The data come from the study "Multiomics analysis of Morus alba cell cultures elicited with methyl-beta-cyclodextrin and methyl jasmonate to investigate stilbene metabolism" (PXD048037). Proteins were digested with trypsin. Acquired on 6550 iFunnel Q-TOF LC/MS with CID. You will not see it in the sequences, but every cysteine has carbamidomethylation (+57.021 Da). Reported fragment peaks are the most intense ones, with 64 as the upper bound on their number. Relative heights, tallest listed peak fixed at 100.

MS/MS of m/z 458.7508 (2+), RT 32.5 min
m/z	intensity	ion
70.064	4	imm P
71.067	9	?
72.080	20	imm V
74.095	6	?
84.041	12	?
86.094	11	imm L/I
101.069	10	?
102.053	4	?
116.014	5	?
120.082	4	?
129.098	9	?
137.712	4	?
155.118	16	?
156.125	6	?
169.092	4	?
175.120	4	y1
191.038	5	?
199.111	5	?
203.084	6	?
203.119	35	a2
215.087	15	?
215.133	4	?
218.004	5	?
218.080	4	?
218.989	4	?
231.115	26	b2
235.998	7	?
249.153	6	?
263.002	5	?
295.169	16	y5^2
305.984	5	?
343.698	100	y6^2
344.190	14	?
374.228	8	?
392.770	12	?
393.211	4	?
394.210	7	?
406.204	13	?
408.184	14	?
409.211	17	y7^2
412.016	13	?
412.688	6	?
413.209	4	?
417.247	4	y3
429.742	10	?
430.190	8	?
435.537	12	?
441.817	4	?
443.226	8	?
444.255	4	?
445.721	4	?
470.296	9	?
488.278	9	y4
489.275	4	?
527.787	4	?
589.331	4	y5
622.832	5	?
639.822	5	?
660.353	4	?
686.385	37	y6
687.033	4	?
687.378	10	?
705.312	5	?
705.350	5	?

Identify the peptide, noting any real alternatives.
VMPTALER
Est. probability: 99%
Alternatives: none close

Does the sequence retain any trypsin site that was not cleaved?
No missed sites.

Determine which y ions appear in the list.
y1, y3, y4, y5, y6 and y7.

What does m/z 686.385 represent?
Peak m/z 686.385 -> y6: the last 6 residues (PTALER), charge 1+.